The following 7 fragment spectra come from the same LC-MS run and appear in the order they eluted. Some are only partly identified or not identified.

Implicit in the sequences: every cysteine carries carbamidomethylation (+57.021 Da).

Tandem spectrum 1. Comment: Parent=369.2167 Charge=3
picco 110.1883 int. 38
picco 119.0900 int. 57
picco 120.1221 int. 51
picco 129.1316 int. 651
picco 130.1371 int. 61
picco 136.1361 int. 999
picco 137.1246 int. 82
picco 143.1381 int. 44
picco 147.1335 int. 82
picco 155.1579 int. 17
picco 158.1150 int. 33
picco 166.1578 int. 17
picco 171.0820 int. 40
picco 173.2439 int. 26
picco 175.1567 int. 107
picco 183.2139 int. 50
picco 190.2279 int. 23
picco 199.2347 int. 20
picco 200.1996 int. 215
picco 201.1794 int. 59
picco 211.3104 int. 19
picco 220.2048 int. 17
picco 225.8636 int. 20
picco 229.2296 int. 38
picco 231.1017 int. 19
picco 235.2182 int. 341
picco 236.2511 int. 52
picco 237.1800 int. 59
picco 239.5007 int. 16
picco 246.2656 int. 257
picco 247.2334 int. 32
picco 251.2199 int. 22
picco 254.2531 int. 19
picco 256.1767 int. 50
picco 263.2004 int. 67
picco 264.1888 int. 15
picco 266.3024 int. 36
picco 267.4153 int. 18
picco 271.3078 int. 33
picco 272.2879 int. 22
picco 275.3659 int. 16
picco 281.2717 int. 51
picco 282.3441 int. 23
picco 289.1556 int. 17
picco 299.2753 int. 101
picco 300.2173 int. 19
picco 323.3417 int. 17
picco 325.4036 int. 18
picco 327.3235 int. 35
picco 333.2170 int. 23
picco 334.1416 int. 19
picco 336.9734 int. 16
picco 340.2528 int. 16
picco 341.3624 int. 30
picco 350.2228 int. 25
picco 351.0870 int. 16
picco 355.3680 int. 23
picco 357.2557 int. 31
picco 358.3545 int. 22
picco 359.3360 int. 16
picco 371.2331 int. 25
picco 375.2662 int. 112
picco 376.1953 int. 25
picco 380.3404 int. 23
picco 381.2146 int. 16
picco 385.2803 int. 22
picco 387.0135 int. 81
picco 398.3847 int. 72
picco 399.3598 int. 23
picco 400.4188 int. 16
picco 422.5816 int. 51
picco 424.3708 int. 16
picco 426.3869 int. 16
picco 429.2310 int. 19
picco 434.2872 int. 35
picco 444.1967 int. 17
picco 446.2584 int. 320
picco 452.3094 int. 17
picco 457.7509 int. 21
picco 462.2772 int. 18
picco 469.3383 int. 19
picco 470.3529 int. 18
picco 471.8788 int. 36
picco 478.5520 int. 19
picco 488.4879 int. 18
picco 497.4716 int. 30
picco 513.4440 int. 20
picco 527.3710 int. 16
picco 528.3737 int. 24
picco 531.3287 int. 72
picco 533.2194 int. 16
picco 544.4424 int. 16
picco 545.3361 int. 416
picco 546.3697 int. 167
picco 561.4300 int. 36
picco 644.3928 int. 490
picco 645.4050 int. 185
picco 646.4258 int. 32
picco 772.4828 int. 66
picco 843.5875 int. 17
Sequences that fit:
  YVAKVVAEAR (60%)
  another sequence or form (40%)
Peak assignments: 772.48 [y7] | 462.28 [b4] | 457.75 [b9-NH3++]

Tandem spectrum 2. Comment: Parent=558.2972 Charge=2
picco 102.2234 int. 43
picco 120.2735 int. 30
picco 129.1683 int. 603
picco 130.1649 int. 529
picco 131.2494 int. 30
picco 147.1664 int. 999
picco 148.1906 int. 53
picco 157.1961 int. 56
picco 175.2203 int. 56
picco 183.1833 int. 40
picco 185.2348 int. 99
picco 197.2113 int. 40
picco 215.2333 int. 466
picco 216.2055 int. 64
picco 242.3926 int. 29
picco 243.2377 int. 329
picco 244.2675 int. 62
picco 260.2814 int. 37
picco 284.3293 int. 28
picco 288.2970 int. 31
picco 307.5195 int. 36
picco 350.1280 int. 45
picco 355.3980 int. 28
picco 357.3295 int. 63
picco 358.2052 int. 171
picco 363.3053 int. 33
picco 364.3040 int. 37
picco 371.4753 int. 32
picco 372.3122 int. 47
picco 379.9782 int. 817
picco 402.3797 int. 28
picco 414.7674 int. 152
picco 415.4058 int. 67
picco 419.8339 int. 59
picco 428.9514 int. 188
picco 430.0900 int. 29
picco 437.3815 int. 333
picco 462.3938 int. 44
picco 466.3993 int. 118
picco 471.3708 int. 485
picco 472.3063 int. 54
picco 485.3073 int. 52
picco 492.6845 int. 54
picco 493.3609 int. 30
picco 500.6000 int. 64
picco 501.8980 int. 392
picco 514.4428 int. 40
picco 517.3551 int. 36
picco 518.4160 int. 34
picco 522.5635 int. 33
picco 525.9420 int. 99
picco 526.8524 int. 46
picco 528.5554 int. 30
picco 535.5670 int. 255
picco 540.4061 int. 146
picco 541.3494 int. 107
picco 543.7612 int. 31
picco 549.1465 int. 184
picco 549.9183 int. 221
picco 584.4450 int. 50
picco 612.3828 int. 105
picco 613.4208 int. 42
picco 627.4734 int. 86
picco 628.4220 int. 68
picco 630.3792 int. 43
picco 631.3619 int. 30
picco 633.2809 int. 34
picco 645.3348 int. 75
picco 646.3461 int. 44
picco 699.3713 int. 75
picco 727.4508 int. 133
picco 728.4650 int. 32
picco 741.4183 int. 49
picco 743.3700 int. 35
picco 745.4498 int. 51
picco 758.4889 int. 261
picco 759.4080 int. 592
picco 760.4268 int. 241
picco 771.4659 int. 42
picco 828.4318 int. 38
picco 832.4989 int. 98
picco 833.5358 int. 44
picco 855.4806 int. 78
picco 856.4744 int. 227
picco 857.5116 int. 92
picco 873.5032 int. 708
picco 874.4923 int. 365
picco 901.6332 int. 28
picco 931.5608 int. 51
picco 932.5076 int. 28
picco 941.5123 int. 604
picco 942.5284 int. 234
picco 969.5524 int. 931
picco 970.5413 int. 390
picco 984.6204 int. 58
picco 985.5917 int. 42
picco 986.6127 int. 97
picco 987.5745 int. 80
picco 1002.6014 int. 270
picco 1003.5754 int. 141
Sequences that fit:
  LEDMRGGPIK (60%)
  another sequence or form (40%)
Peak assignments: 741.42 [y7-NH3]

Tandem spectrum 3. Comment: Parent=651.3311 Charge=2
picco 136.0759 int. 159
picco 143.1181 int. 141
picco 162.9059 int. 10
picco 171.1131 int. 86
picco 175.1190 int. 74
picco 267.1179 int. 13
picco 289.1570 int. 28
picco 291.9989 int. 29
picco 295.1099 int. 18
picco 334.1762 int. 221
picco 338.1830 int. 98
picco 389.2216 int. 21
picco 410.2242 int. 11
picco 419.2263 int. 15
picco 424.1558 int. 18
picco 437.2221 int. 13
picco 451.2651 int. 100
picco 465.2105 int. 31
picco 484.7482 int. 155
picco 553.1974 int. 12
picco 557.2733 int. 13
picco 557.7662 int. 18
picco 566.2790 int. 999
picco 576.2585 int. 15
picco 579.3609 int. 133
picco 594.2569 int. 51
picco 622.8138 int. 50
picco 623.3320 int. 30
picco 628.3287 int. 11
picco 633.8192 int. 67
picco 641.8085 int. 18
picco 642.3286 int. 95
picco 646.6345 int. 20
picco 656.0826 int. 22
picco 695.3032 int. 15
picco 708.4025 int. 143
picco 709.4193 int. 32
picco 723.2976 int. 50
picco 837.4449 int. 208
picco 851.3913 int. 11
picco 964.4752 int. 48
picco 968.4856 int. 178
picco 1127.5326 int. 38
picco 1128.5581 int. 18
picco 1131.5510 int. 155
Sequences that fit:
  GIYMEEKLYR (99%)
Chemical formula: C59H92N14O17S; Order not shown by the fragments: none
Peak assignments: 175.12 [y1 +R] | 338.18 [y2 +Y] | 451.27 [y3 +L] | 579.36 [y4 +K] | 708.40 [y5 +E] | 837.44 [y6 +E] | 419.23 [y6++] | 968.49 [y7 +M] | 484.75 [y7++] | 1131.55 [y8 +Y] | 566.28 [y8++] | 622.81 [y9++ +I] | 171.11 [b2 +GI] | 334.18 [b3 +Y] | 465.21 [b4 +M] | 594.26 [b5 +E] | 723.30 [b6 +E] | 851.39 [b7 +K] | 964.48 [b8 +L] | 1127.53 [b9 +Y] | 410.22 [y6-H2O++] | 557.27 [y8-H2O++] | 557.77 [y8-NH3++] | 143.12 [a2] | 437.22 [a4] | 695.30 [a6] | 642.33 [precursor-H2O++] | 267.12 [internal YM-CO] | 295.11 [internal YM] | 424.16 [internal YME] | 553.20 [internal YMEE] | 136.08 [Imm-Y]

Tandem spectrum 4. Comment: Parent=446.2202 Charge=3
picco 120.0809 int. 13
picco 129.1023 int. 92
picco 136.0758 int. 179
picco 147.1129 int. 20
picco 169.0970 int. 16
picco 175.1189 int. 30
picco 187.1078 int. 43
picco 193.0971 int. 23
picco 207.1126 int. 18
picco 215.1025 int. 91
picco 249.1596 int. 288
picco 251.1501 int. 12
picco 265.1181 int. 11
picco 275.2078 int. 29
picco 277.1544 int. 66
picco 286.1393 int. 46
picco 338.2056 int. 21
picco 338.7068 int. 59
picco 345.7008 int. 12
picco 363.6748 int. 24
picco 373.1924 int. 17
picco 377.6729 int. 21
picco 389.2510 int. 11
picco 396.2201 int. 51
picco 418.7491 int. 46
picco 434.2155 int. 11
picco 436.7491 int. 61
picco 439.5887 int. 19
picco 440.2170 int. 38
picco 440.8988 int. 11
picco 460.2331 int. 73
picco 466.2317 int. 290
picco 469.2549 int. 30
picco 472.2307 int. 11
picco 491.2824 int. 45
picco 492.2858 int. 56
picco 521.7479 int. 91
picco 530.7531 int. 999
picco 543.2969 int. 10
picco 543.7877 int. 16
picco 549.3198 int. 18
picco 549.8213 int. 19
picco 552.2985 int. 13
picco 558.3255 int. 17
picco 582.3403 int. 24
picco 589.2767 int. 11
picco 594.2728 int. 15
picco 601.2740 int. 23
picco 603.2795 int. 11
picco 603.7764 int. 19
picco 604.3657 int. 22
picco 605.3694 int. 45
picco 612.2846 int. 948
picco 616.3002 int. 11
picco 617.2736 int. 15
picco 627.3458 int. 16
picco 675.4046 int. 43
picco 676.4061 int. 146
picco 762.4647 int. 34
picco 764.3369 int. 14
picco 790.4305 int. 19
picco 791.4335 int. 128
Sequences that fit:
  LYEWREPGMR (99%)
Chemical formula: C60H89N17O16S; Order not shown by the fragments: P7-M9
Peak assignments: 175.12 [y1 +R] | 460.23 [y4 +PGM] | 589.28 [y5 +E] | 373.19 [y6++ +R] | 466.23 [y7++ +W] | 530.75 [y8++ +E] | 612.28 [y9++ +Y] | 277.15 [b2 +LY] | 286.14 [y5-H2O++] | 521.75 [y8-H2O++] | 603.28 [y9-H2O++] | 603.78 [y9-NH3++] | 249.16 [a2] | 440.22 [precursor-H2O+++] | 472.23 [internal EWR] | 601.27 [internal EWRE] | 136.08 [Imm-Y]

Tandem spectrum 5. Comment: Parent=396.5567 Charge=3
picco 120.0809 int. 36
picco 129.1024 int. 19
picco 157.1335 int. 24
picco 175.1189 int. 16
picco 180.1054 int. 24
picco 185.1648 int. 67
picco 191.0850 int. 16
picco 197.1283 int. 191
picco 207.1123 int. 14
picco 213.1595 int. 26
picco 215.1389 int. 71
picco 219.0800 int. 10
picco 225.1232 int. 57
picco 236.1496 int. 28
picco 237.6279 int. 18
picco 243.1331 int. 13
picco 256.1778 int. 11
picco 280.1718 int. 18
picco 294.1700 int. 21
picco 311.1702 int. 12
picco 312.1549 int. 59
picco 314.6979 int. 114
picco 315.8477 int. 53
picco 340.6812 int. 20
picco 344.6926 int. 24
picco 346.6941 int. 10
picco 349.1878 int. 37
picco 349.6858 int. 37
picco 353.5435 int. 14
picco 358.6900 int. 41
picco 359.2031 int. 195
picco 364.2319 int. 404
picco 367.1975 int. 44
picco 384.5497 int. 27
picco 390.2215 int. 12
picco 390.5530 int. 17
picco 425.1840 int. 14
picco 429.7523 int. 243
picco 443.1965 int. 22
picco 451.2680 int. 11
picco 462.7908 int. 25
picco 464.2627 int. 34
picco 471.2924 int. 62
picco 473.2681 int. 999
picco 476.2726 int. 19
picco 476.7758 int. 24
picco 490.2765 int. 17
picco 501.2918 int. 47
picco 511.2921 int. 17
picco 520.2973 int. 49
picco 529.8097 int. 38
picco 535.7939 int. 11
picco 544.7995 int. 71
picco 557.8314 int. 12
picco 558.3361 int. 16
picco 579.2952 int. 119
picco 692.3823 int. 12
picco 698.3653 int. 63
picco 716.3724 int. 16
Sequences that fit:
  ELSMVRIPSR (99%)
Chemical formula: C50H90N16O15S; Order not shown by the fragments: P8-S9
Peak assignments: 175.12 [y1 +R] | 359.20 [y3 +PS] | 180.11 [y3++] | 314.70 [y5++ +RI] | 364.23 [y6++ +V] | 429.75 [y7++ +M] | 473.27 [y8++ +S] | 315.85 [y8+++] | 529.81 [y9++ +L] | 353.54 [y9+++] | 243.13 [b2 +EL] | 716.37 [b6] | 358.69 [b6++] | 464.26 [y8-H2O++] | 225.12 [b2-H2O] | 312.15 [b3-H2O] | 443.20 [b4-H2O] | 698.37 [b6-H2O] | 349.69 [b6-H2O++] | 215.14 [a2] | 390.55 [precursor-H2O+++] | 191.09 [internal SM-CO] | 219.08 [internal SM] | 256.18 [internal VR]

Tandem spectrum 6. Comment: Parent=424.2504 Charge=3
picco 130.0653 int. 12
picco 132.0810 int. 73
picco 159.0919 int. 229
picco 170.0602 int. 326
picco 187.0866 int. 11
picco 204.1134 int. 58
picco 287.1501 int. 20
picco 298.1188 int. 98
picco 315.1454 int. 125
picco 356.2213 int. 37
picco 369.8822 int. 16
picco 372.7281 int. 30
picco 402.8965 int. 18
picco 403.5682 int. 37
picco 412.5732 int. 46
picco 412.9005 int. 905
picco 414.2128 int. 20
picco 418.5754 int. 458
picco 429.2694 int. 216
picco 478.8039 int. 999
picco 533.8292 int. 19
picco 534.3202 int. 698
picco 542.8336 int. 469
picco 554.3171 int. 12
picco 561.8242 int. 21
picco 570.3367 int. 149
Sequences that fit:
  WQVLTALRQR (90%)
Chemical formula: C57H95N19O14; Order not shown by the fragments: T5-R10
Peak assignments: 372.73 [y6++] | 429.27 [y7++ +L] | 478.80 [y8++ +V] | 542.83 [y9++ +Q] | 315.15 [b2 +WQ] | 414.21 [b3 +V] | 533.83 [y9-H2O++] | 534.32 [y9-NH3++] | 298.12 [b2-NH3] | 287.15 [a2] | 418.58 [precursor-NH3+++] | 159.09 [Imm-W]

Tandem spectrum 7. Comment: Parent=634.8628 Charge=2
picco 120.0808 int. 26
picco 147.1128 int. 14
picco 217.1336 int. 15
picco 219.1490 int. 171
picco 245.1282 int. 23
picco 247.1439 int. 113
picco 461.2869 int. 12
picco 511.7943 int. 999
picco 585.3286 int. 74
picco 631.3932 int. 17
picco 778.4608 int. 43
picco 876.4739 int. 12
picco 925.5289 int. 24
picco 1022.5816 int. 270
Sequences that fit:
  VFPFFAVWKK (99%)
Chemical formula: C68H93N13O11; Order not shown by the fragments: A6-V7, W8-K9
Peak assignments: 147.11 [y1 +K] | 461.29 [y3 +WK] | 631.39 [y5 +AV] | 778.46 [y6 +F] | 925.53 [y7 +F] | 1022.58 [y8 +P] | 511.79 [y8++] | 585.33 [y9++ +F] | 247.14 [b2 +VF] | 219.15 [a2] | 217.13 [internal FP-CO] | 245.13 [internal FP] | 120.08 [Imm-F]

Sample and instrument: Conditions of this sample: run type: standard. Which fragmentation method? HCD. Material: synthetic peptides.